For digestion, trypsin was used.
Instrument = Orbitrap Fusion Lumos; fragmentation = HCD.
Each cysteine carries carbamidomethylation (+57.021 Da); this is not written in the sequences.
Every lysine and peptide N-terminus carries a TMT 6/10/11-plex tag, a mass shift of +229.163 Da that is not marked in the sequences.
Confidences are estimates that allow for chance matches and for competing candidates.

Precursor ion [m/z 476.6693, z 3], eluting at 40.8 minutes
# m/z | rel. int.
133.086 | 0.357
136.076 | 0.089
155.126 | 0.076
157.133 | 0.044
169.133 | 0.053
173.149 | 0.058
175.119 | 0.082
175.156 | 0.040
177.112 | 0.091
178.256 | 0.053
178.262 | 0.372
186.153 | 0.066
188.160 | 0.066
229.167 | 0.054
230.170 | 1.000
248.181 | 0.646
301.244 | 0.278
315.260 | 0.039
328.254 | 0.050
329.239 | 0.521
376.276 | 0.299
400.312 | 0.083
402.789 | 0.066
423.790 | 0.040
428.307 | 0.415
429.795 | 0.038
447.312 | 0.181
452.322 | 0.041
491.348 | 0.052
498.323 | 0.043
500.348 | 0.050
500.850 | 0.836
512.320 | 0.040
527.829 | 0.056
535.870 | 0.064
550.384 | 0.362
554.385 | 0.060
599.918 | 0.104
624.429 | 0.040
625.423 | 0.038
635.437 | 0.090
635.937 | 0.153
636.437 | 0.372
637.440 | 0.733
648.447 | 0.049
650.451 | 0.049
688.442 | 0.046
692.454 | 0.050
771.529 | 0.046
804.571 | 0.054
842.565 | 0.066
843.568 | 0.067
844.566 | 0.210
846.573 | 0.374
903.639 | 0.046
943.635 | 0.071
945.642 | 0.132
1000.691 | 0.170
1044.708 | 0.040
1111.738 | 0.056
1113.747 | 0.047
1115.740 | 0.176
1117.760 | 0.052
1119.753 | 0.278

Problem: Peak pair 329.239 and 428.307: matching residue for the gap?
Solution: A residue mass of 99.068, that of valine (V), matches the observed gap of 99.068.

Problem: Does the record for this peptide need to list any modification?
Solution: None to report.

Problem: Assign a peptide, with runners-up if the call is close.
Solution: VVPVKAK (99%)

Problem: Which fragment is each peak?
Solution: 376.28 = y1, 447.31 = y2, 804.57 = y3, 402.79 = y3 2+, 903.64 = y4, 452.32 = y4 2+, 1000.69 = y5, 500.85 = y5 2+, 550.38 = y6 2+, 329.24 = b1, 428.31 = b2, 624.43 = b4, 491.35 = b5 2+, 301.24 = a1, 400.31 = a2, 554.39 = int. PVK, 625.42 = int. PVKA, 230.17 = tag ion

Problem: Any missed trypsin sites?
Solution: 1, after K5.

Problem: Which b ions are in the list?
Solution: b1, b2, b4 and b5.

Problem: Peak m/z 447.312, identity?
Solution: At m/z 447.312: y2, corresponding to the last 2 residues (AK), charge 1+.